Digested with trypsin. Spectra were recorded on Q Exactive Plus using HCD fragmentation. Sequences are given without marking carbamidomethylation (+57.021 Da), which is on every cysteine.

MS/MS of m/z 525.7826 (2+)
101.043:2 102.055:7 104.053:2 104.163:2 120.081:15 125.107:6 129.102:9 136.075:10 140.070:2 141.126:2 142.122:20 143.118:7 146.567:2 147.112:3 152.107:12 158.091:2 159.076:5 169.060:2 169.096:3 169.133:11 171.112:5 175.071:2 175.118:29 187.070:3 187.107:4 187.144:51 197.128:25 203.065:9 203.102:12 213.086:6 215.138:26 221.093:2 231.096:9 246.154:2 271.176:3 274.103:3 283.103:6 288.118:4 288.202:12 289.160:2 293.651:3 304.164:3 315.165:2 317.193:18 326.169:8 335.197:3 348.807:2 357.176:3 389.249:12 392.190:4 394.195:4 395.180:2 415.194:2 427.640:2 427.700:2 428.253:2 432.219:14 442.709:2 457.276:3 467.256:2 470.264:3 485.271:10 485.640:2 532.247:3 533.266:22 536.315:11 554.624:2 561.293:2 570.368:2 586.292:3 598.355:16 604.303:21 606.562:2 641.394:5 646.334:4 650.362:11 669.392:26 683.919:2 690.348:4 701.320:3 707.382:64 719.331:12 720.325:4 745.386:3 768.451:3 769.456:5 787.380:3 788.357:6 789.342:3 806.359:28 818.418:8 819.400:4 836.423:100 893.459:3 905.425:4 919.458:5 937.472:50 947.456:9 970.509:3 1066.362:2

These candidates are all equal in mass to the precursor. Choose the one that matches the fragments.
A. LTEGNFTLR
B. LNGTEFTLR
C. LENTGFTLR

Result: A, LTEGNFTLR.

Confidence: 99%
Identified fragments:
y1: 175.118
y2: 288.202
y3: 389.249
y4: 536.315
y5: 650.362
y6: 707.382
y7: 836.423
y8: 937.472
b2: 215.138
y1-NH3: 158.091
y2-NH3: 271.176
y6-NH3: 690.348
y7-H2O: 818.418
y7-NH3: 819.400
y8-H2O: 919.458
b2-H2O: 197.128
b3-H2O: 326.169
a2: 187.144
internal EG-CO: 159.076
internal EG-H2O: 169.060
internal EG: 187.070
internal TE-CO: 203.102
internal TE-H2O: 213.086
internal TE: 231.096
internal TEG: 288.118
Imm-E: 102.055
Imm-F: 120.081
Probably mixed in: KADIGIAVSDATDAAR (3+), giving y2 246.154, b3 315.165, y3 317.193, y4 432.219, b5 485.271, y5 533.266, b6 598.355, y6 604.303, b7 669.392, y7 719.331, y8 806.359, y9 905.425